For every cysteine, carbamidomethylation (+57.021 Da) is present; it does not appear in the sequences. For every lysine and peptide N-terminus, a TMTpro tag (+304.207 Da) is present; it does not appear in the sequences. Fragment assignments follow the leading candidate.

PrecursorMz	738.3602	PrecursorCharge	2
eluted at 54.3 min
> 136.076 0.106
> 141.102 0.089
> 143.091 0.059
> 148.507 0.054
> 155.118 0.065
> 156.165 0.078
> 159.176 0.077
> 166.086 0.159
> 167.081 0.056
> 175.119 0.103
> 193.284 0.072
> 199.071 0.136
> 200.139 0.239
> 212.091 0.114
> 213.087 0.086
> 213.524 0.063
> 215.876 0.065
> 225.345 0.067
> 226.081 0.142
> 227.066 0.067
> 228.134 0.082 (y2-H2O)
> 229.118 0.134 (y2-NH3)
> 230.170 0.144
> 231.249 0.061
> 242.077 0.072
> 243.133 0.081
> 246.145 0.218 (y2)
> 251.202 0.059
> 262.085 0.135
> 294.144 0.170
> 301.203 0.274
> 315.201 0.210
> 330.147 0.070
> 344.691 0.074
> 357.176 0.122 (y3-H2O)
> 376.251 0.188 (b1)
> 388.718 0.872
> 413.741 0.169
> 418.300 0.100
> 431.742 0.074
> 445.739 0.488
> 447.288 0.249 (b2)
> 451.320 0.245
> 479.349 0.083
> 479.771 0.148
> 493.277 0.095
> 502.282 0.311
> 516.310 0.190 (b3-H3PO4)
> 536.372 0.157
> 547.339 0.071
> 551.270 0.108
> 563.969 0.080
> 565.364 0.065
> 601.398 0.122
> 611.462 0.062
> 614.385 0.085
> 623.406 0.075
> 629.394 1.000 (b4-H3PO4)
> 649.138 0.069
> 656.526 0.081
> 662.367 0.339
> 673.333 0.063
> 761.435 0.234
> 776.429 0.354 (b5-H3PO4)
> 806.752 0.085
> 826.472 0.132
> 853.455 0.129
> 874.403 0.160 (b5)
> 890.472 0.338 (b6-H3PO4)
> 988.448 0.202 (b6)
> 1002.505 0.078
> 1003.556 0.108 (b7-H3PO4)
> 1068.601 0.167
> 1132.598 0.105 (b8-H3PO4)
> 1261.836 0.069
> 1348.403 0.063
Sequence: AAS(ph)LM(ox)NLENI
Probability correct: 0.99
Molecular formula: C53[13C]7H104N13[15N]2O23PS
Calculated mass: 1474.7063 Da
Intensity explained: 30%
Bonds covered: 5 of 9
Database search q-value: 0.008
From protein: Sodium channel and clathrin linker 1 (SCLT1, Q96NL6)
Protein positions: 679-688
Order taken from the database: S3-M5, L7-E8, N9-I10

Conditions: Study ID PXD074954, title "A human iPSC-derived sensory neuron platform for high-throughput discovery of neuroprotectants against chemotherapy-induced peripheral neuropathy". The sample was sourced from Homo sapiens. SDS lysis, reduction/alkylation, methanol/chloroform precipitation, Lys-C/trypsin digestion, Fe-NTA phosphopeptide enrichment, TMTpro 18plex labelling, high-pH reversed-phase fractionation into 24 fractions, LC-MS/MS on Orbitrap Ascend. Sample conditions: run type: fraction series; extract: Fe-NTA phosphopeptide enrichment; fraction: 8. Protease for the digest: trypsin. The fragmentation method was HCD, and the measurements were made on Orbitrap Ascend.